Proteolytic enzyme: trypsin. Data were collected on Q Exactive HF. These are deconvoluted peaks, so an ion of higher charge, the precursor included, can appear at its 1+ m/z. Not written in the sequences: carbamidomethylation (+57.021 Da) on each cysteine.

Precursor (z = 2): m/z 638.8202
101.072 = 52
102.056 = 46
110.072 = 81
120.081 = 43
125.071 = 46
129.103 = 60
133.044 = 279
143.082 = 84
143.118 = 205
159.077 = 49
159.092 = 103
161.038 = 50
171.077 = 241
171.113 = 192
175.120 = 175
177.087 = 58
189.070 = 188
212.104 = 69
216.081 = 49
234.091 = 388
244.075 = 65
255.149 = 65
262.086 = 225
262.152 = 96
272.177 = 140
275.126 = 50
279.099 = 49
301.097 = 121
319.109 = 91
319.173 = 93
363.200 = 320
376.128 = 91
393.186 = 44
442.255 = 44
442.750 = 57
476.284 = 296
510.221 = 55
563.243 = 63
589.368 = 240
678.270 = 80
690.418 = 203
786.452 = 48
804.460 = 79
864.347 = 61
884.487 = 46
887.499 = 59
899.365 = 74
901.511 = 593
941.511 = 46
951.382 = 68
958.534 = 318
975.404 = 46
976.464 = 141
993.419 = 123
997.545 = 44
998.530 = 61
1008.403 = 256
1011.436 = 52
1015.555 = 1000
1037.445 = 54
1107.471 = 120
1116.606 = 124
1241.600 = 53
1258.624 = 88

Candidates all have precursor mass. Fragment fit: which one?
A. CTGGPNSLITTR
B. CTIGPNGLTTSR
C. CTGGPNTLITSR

Answer C: CTGGPNTLITSR. How many b and y ions match? 10 for A, 6 for B and 14 for C.

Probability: 0.99
Ion assignments: y10 1015.555, y8 901.511, a2 234.091, y3 363.200, y9 958.534, y4 476.284, a1 133.044, y5 589.368, b2 262.086, y6 690.418, y1 175.120, y11 1116.606, b3-H2O 301.097, y2 262.152, b3 319.109, b4 376.128, y7 804.460, PN internal 212.104, b2-H2O 244.075, y10-NH3 998.530, y8-NH3²⁺ 442.750, TG internal 159.077, y7-H2O 786.452, y8-NH3 884.487, y9-NH3 941.511, y10-H2O 997.545, y8-H2O²⁺ 442.255